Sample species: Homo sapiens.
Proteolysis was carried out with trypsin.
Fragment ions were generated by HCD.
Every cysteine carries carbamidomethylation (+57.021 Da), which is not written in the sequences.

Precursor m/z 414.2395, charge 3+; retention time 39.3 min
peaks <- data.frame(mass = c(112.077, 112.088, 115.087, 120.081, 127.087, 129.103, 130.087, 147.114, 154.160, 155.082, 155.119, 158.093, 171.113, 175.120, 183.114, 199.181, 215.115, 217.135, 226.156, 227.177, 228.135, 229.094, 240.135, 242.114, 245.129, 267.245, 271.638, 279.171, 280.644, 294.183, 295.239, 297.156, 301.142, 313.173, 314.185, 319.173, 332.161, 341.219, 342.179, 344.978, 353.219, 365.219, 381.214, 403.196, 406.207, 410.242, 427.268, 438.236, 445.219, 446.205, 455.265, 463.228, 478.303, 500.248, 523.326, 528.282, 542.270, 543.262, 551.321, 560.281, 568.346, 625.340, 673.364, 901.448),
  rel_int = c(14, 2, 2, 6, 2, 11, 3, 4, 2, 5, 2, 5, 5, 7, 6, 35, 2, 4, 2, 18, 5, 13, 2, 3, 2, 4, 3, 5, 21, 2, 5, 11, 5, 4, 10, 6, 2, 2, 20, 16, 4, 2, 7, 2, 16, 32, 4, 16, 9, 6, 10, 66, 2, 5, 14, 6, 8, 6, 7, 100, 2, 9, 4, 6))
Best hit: ILIGGNLPGSSGR (firm, 99%)
Calculated mass: 1239.6935 Da | Bonds covered: 8 of 12
Ion assignments: 560.281 = y6+; 463.228 = y5+; 199.181 = a2+; 280.644 = y6++; 342.179 = internal IGGN; 227.177 = b2+; 406.207 = y4+; 229.094 = internal GGN; 445.219 = y5-H2O+; 542.270 = y6-H2O+; 175.120 = y1+; 551.321 = b6-NH3+; 901.448 = y10+; 446.205 = y5-NH3+; 319.173 = y3+; 228.135 = internal NL; 171.113 = internal IG; 155.082 = internal PG; 158.093 = y1-NH3+; 673.364 = y7+; 242.114 = internal PGS; 271.638 = y6-H2O++; 215.115 = y2-NH3+; 341.219 = internal LIGG; 127.087 = internal PG-CO; 568.346 = b6+; 112.088 = immonium R-NH3